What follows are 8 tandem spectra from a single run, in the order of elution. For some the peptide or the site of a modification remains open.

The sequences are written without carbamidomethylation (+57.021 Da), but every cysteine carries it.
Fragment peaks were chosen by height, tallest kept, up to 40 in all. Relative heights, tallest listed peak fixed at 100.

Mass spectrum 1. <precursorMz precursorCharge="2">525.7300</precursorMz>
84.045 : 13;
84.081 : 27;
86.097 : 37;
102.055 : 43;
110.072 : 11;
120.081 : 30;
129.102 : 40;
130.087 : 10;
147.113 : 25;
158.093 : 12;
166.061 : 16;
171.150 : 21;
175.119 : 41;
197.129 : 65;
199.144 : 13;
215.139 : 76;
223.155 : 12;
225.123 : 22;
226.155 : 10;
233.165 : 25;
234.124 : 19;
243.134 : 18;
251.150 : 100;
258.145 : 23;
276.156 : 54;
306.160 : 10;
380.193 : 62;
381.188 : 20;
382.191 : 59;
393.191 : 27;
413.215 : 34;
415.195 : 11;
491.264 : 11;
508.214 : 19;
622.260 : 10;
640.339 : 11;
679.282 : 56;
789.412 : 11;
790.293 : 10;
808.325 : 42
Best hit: ELEGNDSMR
Probability: 99%
Assigned peaks:
84.045 : 13 [imm E-H2O];
84.081 : 27 [unassigned];
86.097 : 37 [imm L/I];
102.055 : 43 [a1];
110.072 : 11 [unassigned];
120.081 : 30 [unassigned];
129.102 : 40 [unassigned];
130.087 : 10 [unassigned];
147.113 : 25 [unassigned];
158.093 : 12 [y1-NH3];
166.061 : 16 [unassigned];
171.150 : 21 [unassigned];
175.119 : 41 [y1];
197.129 : 65 [unassigned];
199.144 : 13 [unassigned];
215.139 : 76 [a2];
223.155 : 12 [unassigned];
225.123 : 22 [b2-H2O];
226.155 : 10 [unassigned];
233.165 : 25 [unassigned];
234.124 : 19 [unassigned];
243.134 : 18 [b2];
251.150 : 100 [unassigned];
258.145 : 23 [unassigned];
276.156 : 54 [unassigned];
306.160 : 10 [y2];
380.193 : 62 [unassigned];
381.188 : 20 [unassigned];
382.191 : 59 [unassigned];
393.191 : 27 [y3];
413.215 : 34 [unassigned];
415.195 : 11 [unassigned];
491.264 : 11 [unassigned];
508.214 : 19 [y4];
622.260 : 10 [y5];
640.339 : 11 [unassigned];
679.282 : 56 [y6];
789.412 : 11 [unassigned];
790.293 : 10 [unassigned];
808.325 : 42 [y7]

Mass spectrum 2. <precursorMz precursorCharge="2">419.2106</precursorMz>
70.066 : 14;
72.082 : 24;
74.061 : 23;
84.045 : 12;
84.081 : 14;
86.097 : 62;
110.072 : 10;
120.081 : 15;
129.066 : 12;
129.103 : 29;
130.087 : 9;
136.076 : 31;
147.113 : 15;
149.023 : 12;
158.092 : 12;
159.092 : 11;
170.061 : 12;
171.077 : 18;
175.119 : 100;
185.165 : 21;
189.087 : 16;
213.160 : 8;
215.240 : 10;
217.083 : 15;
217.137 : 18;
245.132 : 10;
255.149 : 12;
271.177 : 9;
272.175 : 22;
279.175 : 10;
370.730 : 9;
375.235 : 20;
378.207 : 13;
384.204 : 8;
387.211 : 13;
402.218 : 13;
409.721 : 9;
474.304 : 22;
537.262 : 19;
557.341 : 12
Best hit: TDM[+15.9949]VSIR
Probability: 95%
Assigned peaks:
70.066 : 14 [unassigned];
72.082 : 24 [imm V];
74.061 : 23 [a1];
84.045 : 12 [unassigned];
84.081 : 14 [unassigned];
86.097 : 62 [imm L/I];
110.072 : 10 [unassigned];
120.081 : 15 [unassigned];
129.066 : 12 [unassigned];
129.103 : 29 [unassigned];
130.087 : 9 [unassigned];
136.076 : 31 [unassigned];
147.113 : 15 [unassigned];
149.023 : 12 [unassigned];
158.092 : 12 [y1-NH3];
159.092 : 11 [unassigned];
170.061 : 12 [unassigned];
171.077 : 18 [unassigned];
175.119 : 100 [y1];
185.165 : 21 [unassigned];
189.087 : 16 [a2];
213.160 : 8 [unassigned];
215.240 : 10 [unassigned];
217.083 : 15 [b2];
217.137 : 18 [unassigned];
245.132 : 10 [unassigned];
255.149 : 12 [unassigned];
271.177 : 9 [y2-NH3];
272.175 : 22 [unassigned];
279.175 : 10 [unassigned];
370.730 : 9 [unassigned];
375.235 : 20 [y3];
378.207 : 13 [unassigned];
384.204 : 8 [unassigned];
387.211 : 13 [precursor-CH4SO++];
402.218 : 13 [unassigned];
409.721 : 9 [unassigned];
474.304 : 22 [y4];
537.262 : 19 [unassigned];
557.341 : 12 [y5-CH4SO]

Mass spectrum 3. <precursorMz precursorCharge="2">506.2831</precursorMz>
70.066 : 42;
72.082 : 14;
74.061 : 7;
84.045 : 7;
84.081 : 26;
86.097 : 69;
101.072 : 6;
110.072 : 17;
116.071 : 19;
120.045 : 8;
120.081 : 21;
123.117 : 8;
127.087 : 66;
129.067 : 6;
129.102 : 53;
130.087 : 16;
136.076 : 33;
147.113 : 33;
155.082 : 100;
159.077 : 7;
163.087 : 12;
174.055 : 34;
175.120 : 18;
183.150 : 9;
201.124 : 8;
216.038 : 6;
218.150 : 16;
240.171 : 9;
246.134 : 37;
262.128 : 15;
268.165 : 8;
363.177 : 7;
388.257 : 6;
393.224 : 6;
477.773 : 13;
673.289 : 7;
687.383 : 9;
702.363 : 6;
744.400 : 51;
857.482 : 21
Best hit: GPLGNNAGLAK
Probability: 99%
Assigned peaks:
70.066 : 42 [imm P];
72.082 : 14 [unassigned];
74.061 : 7 [unassigned];
84.045 : 7 [unassigned];
84.081 : 26 [imm K-NH3];
86.097 : 69 [imm L/I];
101.072 : 6 [AG-CO internal];
110.072 : 17 [unassigned];
116.071 : 19 [unassigned];
120.045 : 8 [unassigned];
120.081 : 21 [unassigned];
123.117 : 8 [unassigned];
127.087 : 66 [a2];
129.067 : 6 [AG internal];
129.102 : 53 [y1-H2O];
130.087 : 16 [y1-NH3];
136.076 : 33 [unassigned];
147.113 : 33 [y1];
155.082 : 100 [b2];
159.077 : 7 [unassigned];
163.087 : 12 [unassigned];
174.055 : 34 [unassigned];
175.120 : 18 [unassigned];
183.150 : 9 [unassigned];
201.124 : 8 [y2-NH3];
216.038 : 6 [unassigned];
218.150 : 16 [y2];
240.171 : 9 [a3];
246.134 : 37 [unassigned];
262.128 : 15 [unassigned];
268.165 : 8 [b3];
363.177 : 7 [unassigned];
388.257 : 6 [y4];
393.224 : 6 [unassigned];
477.773 : 13 [y10++];
673.289 : 7 [unassigned];
687.383 : 9 [y7];
702.363 : 6 [unassigned];
744.400 : 51 [y8];
857.482 : 21 [y9]

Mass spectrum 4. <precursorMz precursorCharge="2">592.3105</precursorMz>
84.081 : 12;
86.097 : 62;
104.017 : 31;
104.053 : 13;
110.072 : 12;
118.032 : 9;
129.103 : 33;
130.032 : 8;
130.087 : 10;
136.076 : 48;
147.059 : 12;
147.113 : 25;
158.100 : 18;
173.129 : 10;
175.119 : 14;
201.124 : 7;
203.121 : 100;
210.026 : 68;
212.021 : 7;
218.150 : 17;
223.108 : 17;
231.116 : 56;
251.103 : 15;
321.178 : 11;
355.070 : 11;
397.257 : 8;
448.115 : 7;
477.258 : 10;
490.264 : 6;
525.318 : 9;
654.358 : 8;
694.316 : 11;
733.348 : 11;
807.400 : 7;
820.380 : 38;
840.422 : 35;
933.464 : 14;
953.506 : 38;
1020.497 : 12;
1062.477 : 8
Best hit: MVLGEEGAHIK
Probability: 99%
Assigned peaks:
84.081 : 12 [imm K-NH3];
86.097 : 62 [imm L/I];
104.017 : 31 [unassigned];
104.053 : 13 [imm M];
110.072 : 12 [imm H];
118.032 : 9 [unassigned];
129.103 : 33 [y1-H2O];
130.032 : 8 [unassigned];
130.087 : 10 [y1-NH3];
136.076 : 48 [unassigned];
147.059 : 12 [unassigned];
147.113 : 25 [y1];
158.100 : 18 [unassigned];
173.129 : 10 [unassigned];
175.119 : 14 [unassigned];
201.124 : 7 [unassigned];
203.121 : 100 [a2];
210.026 : 68 [unassigned];
212.021 : 7 [unassigned];
218.150 : 17 [unassigned];
223.108 : 17 [unassigned];
231.116 : 56 [b2];
251.103 : 15 [unassigned];
321.178 : 11 [unassigned];
355.070 : 11 [unassigned];
397.257 : 8 [y3];
448.115 : 7 [unassigned];
477.258 : 10 [y9++];
490.264 : 6 [unassigned];
525.318 : 9 [y5];
654.358 : 8 [y6];
694.316 : 11 [unassigned];
733.348 : 11 [unassigned];
807.400 : 7 [unassigned];
820.380 : 38 [unassigned];
840.422 : 35 [y8];
933.464 : 14 [unassigned];
953.506 : 38 [y9];
1020.497 : 12 [unassigned];
1062.477 : 8 [unassigned]

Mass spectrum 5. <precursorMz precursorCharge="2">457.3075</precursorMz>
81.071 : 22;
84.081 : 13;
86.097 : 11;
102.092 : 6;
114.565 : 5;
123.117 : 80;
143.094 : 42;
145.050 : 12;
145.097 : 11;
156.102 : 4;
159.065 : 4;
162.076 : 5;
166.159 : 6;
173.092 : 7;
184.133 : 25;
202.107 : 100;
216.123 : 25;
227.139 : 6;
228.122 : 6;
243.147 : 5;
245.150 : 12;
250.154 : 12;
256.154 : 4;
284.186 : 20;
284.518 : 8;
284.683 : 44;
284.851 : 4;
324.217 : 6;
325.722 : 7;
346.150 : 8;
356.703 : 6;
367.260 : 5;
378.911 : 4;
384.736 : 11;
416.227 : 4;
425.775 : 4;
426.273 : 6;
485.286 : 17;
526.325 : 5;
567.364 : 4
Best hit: TAIVVGIIK
Probability: 60%
Assigned peaks:
81.071 : 22 [unassigned];
84.081 : 13 [imm K-NH3];
86.097 : 11 [imm L/I];
102.092 : 6 [unassigned];
114.565 : 5 [unassigned];
123.117 : 80 [unassigned];
143.094 : 42 [unassigned];
145.050 : 12 [unassigned];
145.097 : 11 [a2];
156.102 : 4 [unassigned];
159.065 : 4 [unassigned];
162.076 : 5 [unassigned];
166.159 : 6 [unassigned];
173.092 : 7 [b2];
184.133 : 25 [unassigned];
202.107 : 100 [unassigned];
216.123 : 25 [unassigned];
227.139 : 6 [unassigned];
228.122 : 6 [unassigned];
243.147 : 5 [unassigned];
245.150 : 12 [unassigned];
250.154 : 12 [unassigned];
256.154 : 4 [unassigned];
284.186 : 20 [unassigned];
284.518 : 8 [unassigned];
284.683 : 44 [unassigned];
284.851 : 4 [unassigned];
324.217 : 6 [unassigned];
325.722 : 7 [unassigned];
346.150 : 8 [unassigned];
356.703 : 6 [unassigned];
367.260 : 5 [unassigned];
378.911 : 4 [unassigned];
384.736 : 11 [unassigned];
416.227 : 4 [unassigned];
425.775 : 4 [unassigned];
426.273 : 6 [unassigned];
485.286 : 17 [unassigned];
526.325 : 5 [unassigned];
567.364 : 4 [unassigned]

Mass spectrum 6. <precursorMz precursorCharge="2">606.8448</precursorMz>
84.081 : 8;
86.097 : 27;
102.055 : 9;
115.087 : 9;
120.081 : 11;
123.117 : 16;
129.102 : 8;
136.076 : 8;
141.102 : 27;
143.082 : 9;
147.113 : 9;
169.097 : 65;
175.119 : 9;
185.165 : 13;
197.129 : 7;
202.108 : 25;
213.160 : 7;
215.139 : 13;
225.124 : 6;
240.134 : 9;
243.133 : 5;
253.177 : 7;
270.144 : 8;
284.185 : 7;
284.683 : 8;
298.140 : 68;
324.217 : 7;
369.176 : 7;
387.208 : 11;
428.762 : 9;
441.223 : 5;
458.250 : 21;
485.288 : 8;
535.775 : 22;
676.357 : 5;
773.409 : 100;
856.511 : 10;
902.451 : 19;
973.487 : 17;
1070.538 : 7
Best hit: ELNPEAVSLIK
Probability: 90%
Assigned peaks:
84.081 : 8 [imm K-NH3];
86.097 : 27 [imm L/I];
102.055 : 9 [a1];
115.087 : 9 [unassigned];
120.081 : 11 [unassigned];
123.117 : 16 [unassigned];
129.102 : 8 [y1-H2O];
136.076 : 8 [unassigned];
141.102 : 27 [unassigned];
143.082 : 9 [unassigned];
147.113 : 9 [y1];
169.097 : 65 [unassigned];
175.119 : 9 [unassigned];
185.165 : 13 [unassigned];
197.129 : 7 [unassigned];
202.108 : 25 [unassigned];
213.160 : 7 [unassigned];
215.139 : 13 [a2];
225.124 : 6 [b2-H2O];
240.134 : 9 [unassigned];
243.133 : 5 [b2];
253.177 : 7 [unassigned];
270.144 : 8 [unassigned];
284.185 : 7 [unassigned];
284.683 : 8 [unassigned];
298.140 : 68 [unassigned];
324.217 : 7 [unassigned];
369.176 : 7 [unassigned];
387.208 : 11 [unassigned];
428.762 : 9 [y8++];
441.223 : 5 [unassigned];
458.250 : 21 [unassigned];
485.288 : 8 [unassigned];
535.775 : 22 [unassigned];
676.357 : 5 [unassigned];
773.409 : 100 [unassigned];
856.511 : 10 [y8];
902.451 : 19 [unassigned];
973.487 : 17 [unassigned];
1070.538 : 7 [unassigned]
Another precursor seems to contribute: AAPAEPAFPWR, charge 2, m/z 606.81; its peaks: 143.082 (b2), 175.119 (y1), 240.134 (b3), 458.250 (y3), 676.357 (y5), 773.409 (y6), 902.451 (y7), 973.487 (y8), 1070.538 (y9)

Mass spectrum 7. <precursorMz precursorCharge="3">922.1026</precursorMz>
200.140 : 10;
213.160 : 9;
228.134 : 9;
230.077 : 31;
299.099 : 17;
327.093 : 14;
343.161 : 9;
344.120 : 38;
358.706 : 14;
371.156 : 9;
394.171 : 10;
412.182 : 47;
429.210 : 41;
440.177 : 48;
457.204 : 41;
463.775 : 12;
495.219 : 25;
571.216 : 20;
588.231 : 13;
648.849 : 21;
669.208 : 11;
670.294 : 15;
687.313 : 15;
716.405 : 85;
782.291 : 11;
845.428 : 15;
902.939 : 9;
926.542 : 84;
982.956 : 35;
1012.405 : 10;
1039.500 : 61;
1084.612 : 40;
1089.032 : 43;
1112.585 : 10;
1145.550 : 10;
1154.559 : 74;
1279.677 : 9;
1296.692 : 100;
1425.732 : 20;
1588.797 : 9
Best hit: GGDNIMVLCDTYEPDGTPLPTNTRK
Probability: 99%
Assigned peaks:
200.140 : 10 [NI-CO internal];
213.160 : 9 [VL internal];
228.134 : 9 [NI internal];
230.077 : 31 [b3];
299.099 : 17 [unassigned];
327.093 : 14 [b4-NH3];
343.161 : 9 [DNI internal];
344.120 : 38 [b4];
358.706 : 14 [y6++];
371.156 : 9 [PDGT internal];
394.171 : 10 [unassigned];
412.182 : 47 [unassigned];
429.210 : 41 [a5];
440.177 : 48 [b5-NH3];
457.204 : 41 [b5];
463.775 : 12 [y8++];
495.219 : 25 [unassigned];
571.216 : 20 [b6-NH3];
588.231 : 13 [unassigned];
648.849 : 21 [y12++];
669.208 : 11 [unassigned];
670.294 : 15 [unassigned];
687.313 : 15 [b7];
716.405 : 85 [y6];
782.291 : 11 [unassigned];
845.428 : 15 [y15++];
902.939 : 9 [y16++];
926.542 : 84 [y8];
982.956 : 35 [y17++];
1012.405 : 10 [unassigned];
1039.500 : 61 [y18++];
1084.612 : 40 [y10];
1089.032 : 43 [y19++];
1112.585 : 10 [unassigned];
1145.550 : 10 [y20-H2O++];
1154.559 : 74 [y20++];
1279.677 : 9 [unassigned];
1296.692 : 100 [y12];
1425.732 : 20 [y13];
1588.797 : 9 [y14]

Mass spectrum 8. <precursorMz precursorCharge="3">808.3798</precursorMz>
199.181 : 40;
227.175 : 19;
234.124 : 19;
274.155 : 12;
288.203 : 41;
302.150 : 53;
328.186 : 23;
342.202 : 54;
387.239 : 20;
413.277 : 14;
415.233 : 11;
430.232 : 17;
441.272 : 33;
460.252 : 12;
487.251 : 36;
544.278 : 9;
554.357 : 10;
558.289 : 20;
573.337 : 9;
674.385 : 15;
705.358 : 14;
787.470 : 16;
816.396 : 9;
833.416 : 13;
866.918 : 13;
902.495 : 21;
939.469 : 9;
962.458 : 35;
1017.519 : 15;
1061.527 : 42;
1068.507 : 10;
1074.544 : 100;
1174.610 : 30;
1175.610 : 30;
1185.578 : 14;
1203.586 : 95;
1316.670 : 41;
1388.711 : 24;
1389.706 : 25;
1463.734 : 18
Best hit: NFDSGGIAGEFFIEHADVDNIR
Probability: 60%
Assigned peaks:
199.181 : 40 [unassigned];
227.175 : 19 [unassigned];
234.124 : 19 [a2];
274.155 : 12 [unassigned];
288.203 : 41 [y2];
302.150 : 53 [unassigned];
328.186 : 23 [unassigned];
342.202 : 54 [unassigned];
387.239 : 20 [unassigned];
413.277 : 14 [unassigned];
415.233 : 11 [unassigned];
430.232 : 17 [unassigned];
441.272 : 33 [unassigned];
460.252 : 12 [unassigned];
487.251 : 36 [unassigned];
544.278 : 9 [unassigned];
554.357 : 10 [unassigned];
558.289 : 20 [unassigned];
573.337 : 9 [unassigned];
674.385 : 15 [unassigned];
705.358 : 14 [unassigned];
787.470 : 16 [unassigned];
816.396 : 9 [unassigned];
833.416 : 13 [unassigned];
866.918 : 13 [y15++];
902.495 : 21 [unassigned];
939.469 : 9 [y8];
962.458 : 35 [unassigned];
1017.519 : 15 [unassigned];
1061.527 : 42 [unassigned];
1068.507 : 10 [y9];
1074.544 : 100 [unassigned];
1174.610 : 30 [unassigned];
1175.610 : 30 [unassigned];
1185.578 : 14 [unassigned];
1203.586 : 95 [unassigned];
1316.670 : 41 [unassigned];
1388.711 : 24 [unassigned];
1389.706 : 25 [unassigned];
1463.734 : 18 [unassigned]
Another precursor seems to contribute: IIDVLVEQFAGPADK, charge 2, m/z 807.94; its peaks: 227.175 (b2), 342.202 (b3), 430.232 (y4), 441.272 (b4), 487.251 (y5), 554.357 (b5), 558.289 (y6), 705.358 (y7), 833.416 (y8), 962.458 (y9), 1061.527 (y10), 1174.610 (y11), 1388.711 (y13)

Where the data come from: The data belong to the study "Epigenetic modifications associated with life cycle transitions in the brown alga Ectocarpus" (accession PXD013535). The origin of the sample is Ectocarpus siliculosus. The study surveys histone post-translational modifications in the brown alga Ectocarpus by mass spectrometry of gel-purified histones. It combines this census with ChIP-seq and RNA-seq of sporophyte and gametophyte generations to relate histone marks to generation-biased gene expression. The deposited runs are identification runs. Experimental condition: strain: Ec32; material: histones from isolated nuclei; extract: acid-extracted histones, SDS-PAGE gel band, protease digest. Proteins were proteolysed with trypsin. Note that the data were acquired on Q Exactive HF-X with HCD fragmentation.